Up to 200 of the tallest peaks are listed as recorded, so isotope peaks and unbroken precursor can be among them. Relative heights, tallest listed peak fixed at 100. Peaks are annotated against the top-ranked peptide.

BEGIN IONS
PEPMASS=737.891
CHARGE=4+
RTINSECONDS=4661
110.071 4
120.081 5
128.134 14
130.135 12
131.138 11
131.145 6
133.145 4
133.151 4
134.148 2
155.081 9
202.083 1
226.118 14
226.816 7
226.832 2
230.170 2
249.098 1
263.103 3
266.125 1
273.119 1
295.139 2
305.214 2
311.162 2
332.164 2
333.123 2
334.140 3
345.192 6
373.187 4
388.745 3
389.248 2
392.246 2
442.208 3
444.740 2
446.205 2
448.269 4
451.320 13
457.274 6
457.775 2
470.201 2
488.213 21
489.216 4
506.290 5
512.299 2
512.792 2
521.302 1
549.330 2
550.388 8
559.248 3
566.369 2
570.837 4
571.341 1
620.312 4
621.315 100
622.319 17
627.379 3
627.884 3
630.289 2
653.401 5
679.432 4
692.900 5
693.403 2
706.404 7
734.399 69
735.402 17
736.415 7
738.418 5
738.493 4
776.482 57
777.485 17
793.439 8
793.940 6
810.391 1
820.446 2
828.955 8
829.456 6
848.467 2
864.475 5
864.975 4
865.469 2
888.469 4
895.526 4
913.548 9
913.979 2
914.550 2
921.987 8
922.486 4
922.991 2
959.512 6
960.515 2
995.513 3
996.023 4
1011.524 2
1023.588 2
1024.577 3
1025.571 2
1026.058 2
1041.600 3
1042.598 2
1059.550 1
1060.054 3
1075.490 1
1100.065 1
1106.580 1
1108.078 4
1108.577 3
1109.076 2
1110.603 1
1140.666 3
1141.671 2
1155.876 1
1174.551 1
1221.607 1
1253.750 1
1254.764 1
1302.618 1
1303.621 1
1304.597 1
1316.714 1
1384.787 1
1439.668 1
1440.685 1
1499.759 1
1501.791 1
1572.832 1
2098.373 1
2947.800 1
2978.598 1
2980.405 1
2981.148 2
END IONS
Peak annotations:
b(3): 621.315
b(4): 734.399
y(4): 776.482
PGAFD internal: 488.213
y(4)+i: 777.485
b(3)+i: 622.319
b(4)+i: 735.402
PGA internal: 226.118
tag reporter: 128.134
y(1): 451.320
tag reporter: 130.135
tag reporter: 131.138
y(5): 913.548
PG internal: 155.081
y(12)^2: 828.955
y(11)^2: 793.439
y(2): 550.388
y(14)^2: 921.987
a(4): 706.404
tag reporter: 131.145
b(7): 959.512
y(5)^2: 457.274
y(12)^2+i: 829.456
y(11)^2+i: 793.940
y(9)^2: 692.900
y(13)^2: 864.475
imm F: 120.081
b(2): 506.290
tag reporter: 133.145
y(7)^2: 570.837
b(6): 888.469
y(5)-18^2: 448.269
imm H: 110.071
y(15)^2+i: 996.023
tag reporter: 133.151
y(14)^2+i: 922.486
y(3): 679.432
PGAF internal: 373.187
y(13)^2+i: 864.975
y(5)-18: 895.526
PGAFD internal+i: 489.216
y(18)^2: 1108.078
y(6): 1041.600
y(6)-17: 1024.577
y(8)^2: 627.379
PGAFDA internal: 559.248
y(17)^2+i: 1060.054
y(15)^2: 995.513
y(4)^2: 388.745
AFD internal: 334.140
FD internal: 263.103
y(7): 1140.666
y(8)^2+i: 627.884
y(18)^2+i: 1108.577
whole tag: 305.214
NSML internal: 446.205
tag reporter: 134.148
y(5)+i: 914.550
b(1): 392.246
y(12)-17^2: 820.446
y(6)-18: 1023.588
NSM internal: 333.123
y(6)-17^2: 512.792
y(9)^2+i: 693.403
y(5)^2+i: 457.775
y(6)+i: 1042.598
y(14)^2+2i: 922.991
SML internal: 332.164
y(7)+i: 1141.671
y(18)^2+2i: 1109.076
b(7)+i: 960.515
y(13)^2+2i: 865.469
y(6)-18^2: 512.299
y(4)^2+i: 389.248
y(8): 1253.750
y(17)^2: 1059.550
QH internal: 266.125
y(6)^2: 521.302
ANS internal: 273.119
y(7)^2+i: 571.341
NS internal: 202.083
b(8): 1106.580
y(9): 1384.787
y(8)+i: 1254.764
b(9): 1221.607
Likeliest peptide: (+304.21)-SNDIPGAFDAANSMLVQHPEVK(+304.21) (0.99)
Calculated mass: 2947.5359 Da | Matched intensity: 88% | Neutral mass: 2947.535 Da

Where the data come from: Enzyme: trypsin. Instrument of acquisition: Orbitrap Fusion Lumos.